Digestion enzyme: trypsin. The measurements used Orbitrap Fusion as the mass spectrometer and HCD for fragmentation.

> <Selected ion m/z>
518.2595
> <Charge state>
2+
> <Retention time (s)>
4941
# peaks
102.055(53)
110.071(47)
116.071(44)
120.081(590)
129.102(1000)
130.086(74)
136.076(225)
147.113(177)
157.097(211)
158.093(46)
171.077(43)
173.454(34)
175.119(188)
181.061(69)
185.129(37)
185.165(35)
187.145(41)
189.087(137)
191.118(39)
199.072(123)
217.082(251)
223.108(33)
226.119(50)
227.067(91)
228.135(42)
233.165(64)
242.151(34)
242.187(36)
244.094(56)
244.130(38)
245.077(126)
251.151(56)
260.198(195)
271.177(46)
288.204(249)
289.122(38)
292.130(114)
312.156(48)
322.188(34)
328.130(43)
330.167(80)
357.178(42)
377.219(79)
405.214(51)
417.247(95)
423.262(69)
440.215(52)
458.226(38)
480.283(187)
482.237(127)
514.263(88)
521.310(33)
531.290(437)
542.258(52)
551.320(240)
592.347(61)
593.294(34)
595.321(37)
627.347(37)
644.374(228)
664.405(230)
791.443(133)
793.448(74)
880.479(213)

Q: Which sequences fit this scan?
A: EDFLNEIR (99%)

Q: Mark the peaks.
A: 120.08 [immonium F] | 531.29 [y4] | 217.08 [a2] | 288.20 [y2] | 644.37 [y5] | 175.12 [y1] | 791.44 [y6] | 245.08 [b2] | 417.25 [y3] | 227.07 [b2-H2O] | 514.26 [y4-NH3] | 102.06 [a1] | 158.09 [y1-NH3] | 271.18 [y2-NH3] | 357.18 [internal LNE] | 627.35 [y5-NH3]